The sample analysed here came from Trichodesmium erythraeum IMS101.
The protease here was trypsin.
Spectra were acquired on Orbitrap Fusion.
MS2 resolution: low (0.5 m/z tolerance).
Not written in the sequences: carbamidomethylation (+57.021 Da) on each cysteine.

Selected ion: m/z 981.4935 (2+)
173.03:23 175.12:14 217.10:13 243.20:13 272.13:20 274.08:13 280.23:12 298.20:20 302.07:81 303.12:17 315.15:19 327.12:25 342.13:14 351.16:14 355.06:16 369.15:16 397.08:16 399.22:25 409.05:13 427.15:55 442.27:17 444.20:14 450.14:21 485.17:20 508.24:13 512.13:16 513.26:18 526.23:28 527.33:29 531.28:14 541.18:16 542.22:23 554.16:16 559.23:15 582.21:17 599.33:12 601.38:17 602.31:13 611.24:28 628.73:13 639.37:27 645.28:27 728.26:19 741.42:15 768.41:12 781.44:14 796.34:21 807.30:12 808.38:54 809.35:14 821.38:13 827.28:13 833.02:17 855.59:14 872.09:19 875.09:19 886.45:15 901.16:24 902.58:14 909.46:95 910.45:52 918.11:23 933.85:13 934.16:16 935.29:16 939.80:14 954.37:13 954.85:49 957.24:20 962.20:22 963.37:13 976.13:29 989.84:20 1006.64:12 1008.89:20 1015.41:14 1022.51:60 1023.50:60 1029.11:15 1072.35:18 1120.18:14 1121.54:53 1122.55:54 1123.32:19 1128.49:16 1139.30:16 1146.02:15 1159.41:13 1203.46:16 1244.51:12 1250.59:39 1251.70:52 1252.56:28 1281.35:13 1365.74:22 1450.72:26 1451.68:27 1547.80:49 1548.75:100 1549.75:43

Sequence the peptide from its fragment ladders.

The neutral mass calculated from the precursor m/z 981.4935 and charge 2+ is 1960.972 Da.

y ladder, read from the C-terminal end, beginning with water plus a proton (19.018):
y1 175.12: +156.10 = R
y2 272.13: +97.01 = P
y4 444.20: +172.07 = a gap consistent with A + T, or D + G
y5 531.28: +87.08 = S
y6 645.28: +114.00 = N
y7 808.38: +163.10 = Y
y8 909.46: +101.08 = T
y9 1022.51: +113.05 = L/I
y10 1121.54: +99.03 = V
y11 1250.59: +129.05 = E
y13 1450.72: +200.13 = a gap consistent with A + E, or L/I + S, or T + V
y14 1547.80: +97.08 = P
What is left from the last y ion to MH+: 414.18 = a gap, not read here

Reading the b ions from the N-terminus, with a proton (1.007) as the start:
b2 173.03: +172.02 = a gap consistent with A + T, or D + G
b3 302.07: +129.04 = E
b5 512.13: +210.06 = a gap consistent with L/I + P
b6 599.33: +87.20 = S

Given the precursor mass, the b ion at 302.07 and the y ion at 1547.80 break bonds that are 113.12 apart: L/I
Given the precursor mass, the b ion at 599.33 and the y ion at 1250.59 break bonds that are 113.07 apart: L/I

Together the steps give [gap 172.02]ELPSLEVLTYNS[gap 172.07]PR, with each open stretch written as its mass. L stands for leucine or isoleucine, which have the same mass.

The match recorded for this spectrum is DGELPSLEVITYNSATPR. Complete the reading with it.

172.02 Da is DG, whose residues add up to 172.048.
172.07 Da is AT, whose residues add up to 172.085.
Total: 1960.974 Da calculated, 1960.972 Da from the precursor.

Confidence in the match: firm
Identified fragments:
mz,ion
909.46,y8
302.07,b3
1022.51,y9
808.38,y7
1121.54,y10
910.45,y8 13C
1547.80,y14
1250.59,y11
645.28,y6
1451.68,y13 13C
1450.72,y13
173.03,b2
272.13,y2
513.26,y5-H2O
512.13,b5
397.08,b4-H2O
175.12,y1
444.20,y4
531.28,y5
809.35,y7 13C
274.08,a3
599.33,b6